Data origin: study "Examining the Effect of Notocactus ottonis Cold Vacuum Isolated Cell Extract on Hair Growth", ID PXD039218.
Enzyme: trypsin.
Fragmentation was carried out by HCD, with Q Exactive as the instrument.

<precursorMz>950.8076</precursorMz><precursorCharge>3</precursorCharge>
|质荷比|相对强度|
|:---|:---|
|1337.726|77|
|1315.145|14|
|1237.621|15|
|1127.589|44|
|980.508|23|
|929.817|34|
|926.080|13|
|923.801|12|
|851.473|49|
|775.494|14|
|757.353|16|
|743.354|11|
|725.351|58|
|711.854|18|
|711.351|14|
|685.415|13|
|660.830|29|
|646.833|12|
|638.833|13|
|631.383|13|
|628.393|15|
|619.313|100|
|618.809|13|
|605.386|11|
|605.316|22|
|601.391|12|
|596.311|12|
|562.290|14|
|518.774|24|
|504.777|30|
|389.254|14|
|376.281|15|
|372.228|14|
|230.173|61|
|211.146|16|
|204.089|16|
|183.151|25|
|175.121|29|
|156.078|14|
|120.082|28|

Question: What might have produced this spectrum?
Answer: (+229.16)-K(+229.16)C(+57.02)C(+57.02)ESNM(+15.99)EPLFEGYIETLR (0.99)

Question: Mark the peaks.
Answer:
- imm(F), 120.082
- y1, 175.121
- int. PL-CO, 183.151
- int. PL, 211.146
- whole tag, 230.173
- y3-NH3, 372.228
- y3, 389.254
- b4 2+, 518.774
- b5 2+, 562.290
- b6 2+, 619.313
- y5, 631.383
- b8 2+, 757.353
- y7, 851.473
- y8, 980.508
- y9, 1127.589
- b6, 1237.621
- y11, 1337.726

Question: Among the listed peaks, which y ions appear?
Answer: y1, y3, y5, y7, y8, y9 and y11.

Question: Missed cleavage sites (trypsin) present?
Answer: The sequence shows 1: after K1.

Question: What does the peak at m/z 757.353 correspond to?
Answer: Peak at m/z 757.353, assigned b8 2+: the first 8 residues (KCCESNME), charge 2+.

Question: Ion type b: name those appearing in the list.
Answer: b4, b5, b6 and b8.